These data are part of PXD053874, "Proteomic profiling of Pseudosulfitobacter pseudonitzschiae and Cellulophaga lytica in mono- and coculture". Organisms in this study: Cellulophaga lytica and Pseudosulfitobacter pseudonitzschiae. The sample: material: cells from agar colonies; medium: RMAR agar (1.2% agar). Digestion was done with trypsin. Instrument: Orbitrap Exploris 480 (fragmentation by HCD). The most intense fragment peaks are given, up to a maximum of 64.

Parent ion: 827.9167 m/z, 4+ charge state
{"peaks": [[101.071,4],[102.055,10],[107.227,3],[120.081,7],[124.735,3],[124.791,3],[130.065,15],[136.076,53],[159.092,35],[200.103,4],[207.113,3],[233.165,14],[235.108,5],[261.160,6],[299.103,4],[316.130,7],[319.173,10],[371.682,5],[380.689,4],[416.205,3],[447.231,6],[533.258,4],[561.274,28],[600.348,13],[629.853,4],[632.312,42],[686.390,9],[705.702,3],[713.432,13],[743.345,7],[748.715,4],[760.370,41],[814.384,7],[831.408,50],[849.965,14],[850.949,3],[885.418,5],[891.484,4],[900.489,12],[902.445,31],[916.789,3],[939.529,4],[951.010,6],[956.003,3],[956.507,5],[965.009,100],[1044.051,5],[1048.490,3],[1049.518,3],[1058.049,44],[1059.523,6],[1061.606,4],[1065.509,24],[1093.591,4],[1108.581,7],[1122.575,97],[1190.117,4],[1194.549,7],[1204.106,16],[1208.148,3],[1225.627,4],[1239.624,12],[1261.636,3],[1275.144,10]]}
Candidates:
1. RSSGVILPEYRLPTETEWEYAAQANQGSR [0.99]
Modifications: none | Molecular formula: C144H222N42O48 | Theoretical neutral mass: 3307.6222 Da | Precursor error: +4.7 ppm | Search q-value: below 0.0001 | Taxon: Cellulophaga lytica | Measured neutral mass: 3307.638 Da
Fragment assignments: y(3) = 319.173, y(4) = 447.231, y(5) = 561.274, y(6) = 632.312, y(7) = 760.370, y(7)++ = 380.689, y(8) = 831.408, y(8)++ = 416.205, y(9) = 902.445, y(10) = 1065.509, y(10)++ = 533.258, y(11) = 1194.549, b(6) = 600.348, b(7) = 713.432, b(9) = 939.529, b(11)++ = 629.853, b(12)++ = 686.390, b(15)++ = 849.965, b(16)++ = 900.489, b(17)++ = 965.009, b(18)++ = 1058.049, b(18)+++ = 705.702, b(19)++ = 1122.575, b(19)+++ = 748.715, b(20)++ = 1204.106, b(21)++ = 1239.624, b(22)++ = 1275.144, b(24)+++ = 916.789, y(7)-NH3 = 743.345, y(7)-H2O++ = 371.682, y(8)-NH3 = 814.384, y(9)-NH3 = 885.418, y(10)-NH3 = 1048.490, b(16)-H2O++ = 891.484, b(17)-H2O++ = 956.003, internal AQ = 200.103, internal YA-CO = 207.113, internal YA = 235.108, internal EW = 316.130, Imm-Q = 101.071, Imm-E = 102.055, Imm-Y = 136.076, Imm-W = 159.092, b(17)-H2O++ M+1 = 956.507